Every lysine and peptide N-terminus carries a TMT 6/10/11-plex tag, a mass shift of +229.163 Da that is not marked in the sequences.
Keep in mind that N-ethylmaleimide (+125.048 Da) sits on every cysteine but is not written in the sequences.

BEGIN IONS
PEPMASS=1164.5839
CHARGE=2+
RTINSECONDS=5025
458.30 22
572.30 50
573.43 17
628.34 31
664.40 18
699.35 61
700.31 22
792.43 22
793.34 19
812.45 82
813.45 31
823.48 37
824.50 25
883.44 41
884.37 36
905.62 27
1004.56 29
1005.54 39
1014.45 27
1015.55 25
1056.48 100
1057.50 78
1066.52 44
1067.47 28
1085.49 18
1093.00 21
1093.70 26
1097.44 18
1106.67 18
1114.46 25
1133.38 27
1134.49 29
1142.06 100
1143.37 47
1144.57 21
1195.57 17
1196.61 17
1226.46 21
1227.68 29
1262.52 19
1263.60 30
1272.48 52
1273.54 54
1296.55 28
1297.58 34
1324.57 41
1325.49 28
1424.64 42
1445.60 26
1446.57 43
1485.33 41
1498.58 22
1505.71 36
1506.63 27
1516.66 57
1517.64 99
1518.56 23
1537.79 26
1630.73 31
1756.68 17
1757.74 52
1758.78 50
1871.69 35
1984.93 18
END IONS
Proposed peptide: CIGAIAMT(+27.99)EPGAGSDLQGVR
Reliability: weak, 60%
Lower-ranked matches: CIGAIAMTEPGAGS(+27.99)DLQGVR (very weak, 20%)
Fragment assignments under the best match:
y11 1056.48
b5 812.45
y11 M+1 1057.50
b4 699.35
y15 1516.66
y18 1757.74
b9 1272.48
y5 572.30
y18 M+1 1758.78
b6 883.44
y13-NH3 1297.58
b3 628.34
b5 M+1 813.45
y13-H2O 1296.55
b7 1014.45
y14 1445.60
b4 M+1 700.31
b1 458.30
y15-H2O 1498.58
b15 1756.68
y5 M+1 573.43

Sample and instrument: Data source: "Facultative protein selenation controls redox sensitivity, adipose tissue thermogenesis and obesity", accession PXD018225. This sample is of Mus musculus origin. The digesting enzyme was trypsin. Mass spectrometer: LTQ Orbitrap Velos. Fragmentation method: CID. The fragment scans are low resolution (about ±0.5 m/z).